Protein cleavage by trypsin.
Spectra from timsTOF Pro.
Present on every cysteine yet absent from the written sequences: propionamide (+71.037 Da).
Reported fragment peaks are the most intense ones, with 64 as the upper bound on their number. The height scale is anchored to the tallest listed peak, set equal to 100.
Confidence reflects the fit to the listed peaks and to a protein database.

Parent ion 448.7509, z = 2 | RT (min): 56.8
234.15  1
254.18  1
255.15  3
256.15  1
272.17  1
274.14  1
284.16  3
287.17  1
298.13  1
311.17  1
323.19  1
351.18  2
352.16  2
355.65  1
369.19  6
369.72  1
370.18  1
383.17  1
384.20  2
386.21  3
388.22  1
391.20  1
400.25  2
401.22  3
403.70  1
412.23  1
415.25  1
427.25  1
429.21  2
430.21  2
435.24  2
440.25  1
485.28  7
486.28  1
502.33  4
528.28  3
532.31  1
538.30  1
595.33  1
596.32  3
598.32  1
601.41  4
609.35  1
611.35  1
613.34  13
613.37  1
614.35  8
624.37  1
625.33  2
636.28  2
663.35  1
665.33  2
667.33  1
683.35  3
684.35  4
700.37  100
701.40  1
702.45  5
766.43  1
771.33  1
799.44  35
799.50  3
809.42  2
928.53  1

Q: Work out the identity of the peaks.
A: y2 = 272.17, y3 = 386.21, y4 = 485.28, y5 = 613.34, y6 = 700.37, y7 = 799.44, b3 = 284.16, b6 = 625.33, y2-NH3 = 255.15, y3-NH3 = 369.19, y5-NH3 = 596.32, y6-NH3 = 683.35

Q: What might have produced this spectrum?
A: PVSQVNPR, 99%

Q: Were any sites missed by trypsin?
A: It has none.